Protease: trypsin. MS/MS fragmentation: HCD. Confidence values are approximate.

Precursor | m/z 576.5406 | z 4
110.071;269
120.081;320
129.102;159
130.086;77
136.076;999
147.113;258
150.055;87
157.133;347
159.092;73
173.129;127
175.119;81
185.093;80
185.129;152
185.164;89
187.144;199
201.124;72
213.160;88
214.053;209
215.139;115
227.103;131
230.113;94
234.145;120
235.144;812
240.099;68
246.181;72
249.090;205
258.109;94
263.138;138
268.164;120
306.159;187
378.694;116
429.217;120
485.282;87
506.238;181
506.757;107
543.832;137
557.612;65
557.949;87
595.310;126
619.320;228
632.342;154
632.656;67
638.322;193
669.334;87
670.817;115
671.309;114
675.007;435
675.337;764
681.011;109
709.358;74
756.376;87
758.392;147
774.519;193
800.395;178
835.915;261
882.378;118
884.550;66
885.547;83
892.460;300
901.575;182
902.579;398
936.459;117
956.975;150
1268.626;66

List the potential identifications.
  YVQELAAVRTDAETHLAEMR	confident, 99%

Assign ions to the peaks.
110.071 is immonium H | 136.076 is immonium Y | 175.119 is y1 | 235.144 is a2 | 263.138 is b2 | 306.159 is y2 | 378.694 is y6²⁺ | 429.217 is y7²⁺ | 506.238 is y4 | 557.612 is y15³⁺ | 557.949 is y15³⁺ iso1 | 595.310 is y16³⁺ | 619.320 is y5 | 638.322 is y17³⁺ | 681.011 is y18³⁺ | 756.376 is y6 | 800.395 is y14²⁺ | 835.915 is y15²⁺ | 892.460 is y16²⁺ | 956.975 is y17²⁺

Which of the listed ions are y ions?
y1, y2, y4, y5, y6, y7, y14, y15, y16, y17 and y18.